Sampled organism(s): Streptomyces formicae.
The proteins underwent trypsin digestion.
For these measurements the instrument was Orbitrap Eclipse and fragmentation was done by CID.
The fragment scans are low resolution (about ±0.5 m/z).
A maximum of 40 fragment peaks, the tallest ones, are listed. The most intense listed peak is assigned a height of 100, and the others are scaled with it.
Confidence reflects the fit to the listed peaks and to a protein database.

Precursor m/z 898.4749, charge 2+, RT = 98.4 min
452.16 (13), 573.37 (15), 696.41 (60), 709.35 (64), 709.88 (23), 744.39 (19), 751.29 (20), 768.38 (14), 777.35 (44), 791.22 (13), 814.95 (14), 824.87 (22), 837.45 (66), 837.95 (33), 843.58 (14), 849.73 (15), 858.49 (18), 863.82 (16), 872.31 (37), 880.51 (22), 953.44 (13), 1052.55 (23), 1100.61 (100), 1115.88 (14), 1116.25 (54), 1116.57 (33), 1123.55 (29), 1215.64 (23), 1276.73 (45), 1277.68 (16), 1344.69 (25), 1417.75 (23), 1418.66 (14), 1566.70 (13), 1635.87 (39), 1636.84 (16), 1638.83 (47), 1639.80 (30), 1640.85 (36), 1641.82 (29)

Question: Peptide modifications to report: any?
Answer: Affirmative: a TMTpro tag on the N-terminus.

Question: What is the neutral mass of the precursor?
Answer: 1794.935 Da, the result of (m/z minus 1.00728) times 2.

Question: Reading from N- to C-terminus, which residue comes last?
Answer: Arginine, R.

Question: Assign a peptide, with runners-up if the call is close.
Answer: [TMTpro]-FEDAWVAWNVVR (prob. 99%)

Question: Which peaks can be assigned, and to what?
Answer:
452.16: b1
696.41: b3
744.39: y6
843.58: y7
953.44: b5
1052.55: b6
1100.61: y9
1123.55: b7
1215.64: y10
1344.69: y11

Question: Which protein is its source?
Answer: Putative integral-membrane protein (KY5_3113, A0A291Q8U0), residues 158 to 169.

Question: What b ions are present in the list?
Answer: b1, b3, b5, b6 and b7.